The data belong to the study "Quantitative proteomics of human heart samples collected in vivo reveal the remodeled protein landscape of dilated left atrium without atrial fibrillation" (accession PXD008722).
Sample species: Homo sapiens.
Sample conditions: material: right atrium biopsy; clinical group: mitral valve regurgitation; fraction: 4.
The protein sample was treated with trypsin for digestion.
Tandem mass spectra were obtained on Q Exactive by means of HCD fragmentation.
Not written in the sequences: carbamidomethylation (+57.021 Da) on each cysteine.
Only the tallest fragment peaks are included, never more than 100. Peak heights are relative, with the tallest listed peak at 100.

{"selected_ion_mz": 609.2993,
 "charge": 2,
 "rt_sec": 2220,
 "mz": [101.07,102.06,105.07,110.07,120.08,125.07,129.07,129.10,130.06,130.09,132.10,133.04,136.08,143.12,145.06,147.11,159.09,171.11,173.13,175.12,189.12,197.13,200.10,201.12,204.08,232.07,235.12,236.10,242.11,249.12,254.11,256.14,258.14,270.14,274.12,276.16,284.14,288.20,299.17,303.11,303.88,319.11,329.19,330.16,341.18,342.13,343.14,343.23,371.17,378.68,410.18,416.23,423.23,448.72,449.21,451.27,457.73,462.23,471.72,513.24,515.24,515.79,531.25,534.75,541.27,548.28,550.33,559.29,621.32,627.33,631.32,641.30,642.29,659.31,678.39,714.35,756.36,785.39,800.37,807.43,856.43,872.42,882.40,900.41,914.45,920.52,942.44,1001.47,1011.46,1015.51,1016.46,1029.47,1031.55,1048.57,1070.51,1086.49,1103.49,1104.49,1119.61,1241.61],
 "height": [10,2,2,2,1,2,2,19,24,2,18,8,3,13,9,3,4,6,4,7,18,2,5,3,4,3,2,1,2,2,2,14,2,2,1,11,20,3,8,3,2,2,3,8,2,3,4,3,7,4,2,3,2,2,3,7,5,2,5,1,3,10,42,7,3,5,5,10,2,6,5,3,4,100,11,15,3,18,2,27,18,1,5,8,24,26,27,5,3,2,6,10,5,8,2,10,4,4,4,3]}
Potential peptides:
* RTASDQPWSGL (0.99)
Observed mass: 1216.584 Da
Assignments: 101.07 immonium Q, 132.10 y1, 159.09 immonium W, 189.12 y2, 258.14 y3-H2O, 276.16 y3, 329.19 b3, 330.16 b6++, 371.17 internal PWS, 378.68 b7++, 416.23 b4, 462.23 y4, 471.72 b8++, 513.24 b5-H2O, 515.24 b9++, 531.25 b5, 534.75 b10-H2O++, 541.27 y5-H2O, 559.29 y5, 631.32 a6, 641.30 b6-H2O, 642.29 b6-NH3, 659.31 b6, 756.36 b7, 914.45 a8, 942.44 b8, 1001.47 a9, 1011.46 b9-H2O, 1029.47 b9, 1086.49 b10
Likely co-fragmented peptide: VAQLEQVYIR, charge 2, m/z 609.85; its peaks: 171.11 b2, 175.12 y1, 288.20 y2, 299.17 b3, 451.27 y3, 550.33 y4, 678.39 y5, 807.43 y6, 920.52 y7, 1048.57 y8, 1119.61 y9